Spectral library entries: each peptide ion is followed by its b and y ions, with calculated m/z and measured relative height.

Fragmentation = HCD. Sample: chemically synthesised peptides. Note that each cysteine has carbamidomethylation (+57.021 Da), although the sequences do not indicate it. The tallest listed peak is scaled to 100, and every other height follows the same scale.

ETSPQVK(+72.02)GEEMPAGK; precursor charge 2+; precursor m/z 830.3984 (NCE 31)
1. 1456.662 1 (b13)
2. 1429.699 1 (y13)
3. 1342.667 11 (y12)
4. 1245.614 2 (y11)
5. 1117.556 10 (y10)
6. 1018.487 32 (y9)
7. 899.447 5 (b8)
8. 842.425 4 (b7)
9. 818.371 40 (y8)
10. 761.350 9 (y7)
11. 715.353 3 (y13^2)
12. 671.837 37 (y12^2)
13. 642.309 4 (b6)
14. 632.307 11 (y6)
15. 559.282 5 (y10^2)
16. 543.241 4 (b5)
17. 503.265 16 (y5)
18. 450.227 1 (b8^2)
19. 372.224 70 (y4)
20. 275.171 4 (y3)
21. 231.098 100 (b2)
22. 204.134 21 (y2)
23. 147.113 32 (y1)

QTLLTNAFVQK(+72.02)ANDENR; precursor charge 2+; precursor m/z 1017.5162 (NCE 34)
1. 1578.751 41 (y13)
2. 1477.703 13 (y12)
3. 1292.623 37 (y10)
4. 1145.555 41 (y9)
5. 1046.486 26 (y8)
6. 918.428 17 (y7)
7. 718.311 19 (y6)
8. 343.198 19 (b3)
9. 230.114 24 (b2)
10. 175.119 100 (y1)

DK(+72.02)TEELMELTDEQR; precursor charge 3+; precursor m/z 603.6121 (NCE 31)
1. 1263.589 1 (y10)
2. 1134.546 1 (y9)
3. 1048.450 8 (b8)
4. 1021.462 6 (y8)
5. 919.408 3 (b7)
6. 890.421 41 (y7)
7. 847.401 1 (y13^2)
8. 788.367 27 (b6)
9. 761.379 35 (y6)
10. 675.283 14 (b5)
11. 648.295 100 (y5)
12. 632.298 13 (y10^2)
13. 547.247 36 (y4)
14. 546.241 7 (b4)
15. 511.235 17 (y8^2)
16. 432.220 31 (y3)
17. 417.198 14 (b3)
18. 394.687 4 (b6^2)
19. 381.193 7 (y6^2)
20. 338.145 5 (b5^2)
21. 324.651 8 (y5^2)
22. 316.150 34 (b2)
23. 303.178 30 (y2)
24. 216.614 1 (y3^2)
25. 175.119 49 (y1)

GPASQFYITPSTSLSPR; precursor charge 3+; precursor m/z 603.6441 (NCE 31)
1. 1149.557 1 (b11)
2. 1058.584 1 (y10)
3. 965.473 11 (b9)
4. 945.500 16 (y9)
5. 864.425 21 (b8)
6. 844.452 100 (y8)
7. 792.407 1 (y14^2)
8. 751.341 16 (b7)
9. 747.400 42 (y7)
10. 660.367 35 (y6)
11. 611.327 2 (y11^2)
12. 588.278 21 (b6)
13. 559.320 46 (y5)
14. 473.254 26 (y9^2)
15. 472.288 27 (y4)
16. 441.209 16 (b5)
17. 422.730 46 (y8^2)
18. 374.203 2 (y7^2)
19. 359.204 28 (y3)
20. 330.687 1 (y6^2)
21. 313.151 7 (b4)
22. 280.164 2 (y5^2)
23. 272.172 22 (y2)
24. 226.119 12 (b3)
25. 175.119 31 (y1)
26. 155.081 50 (b2)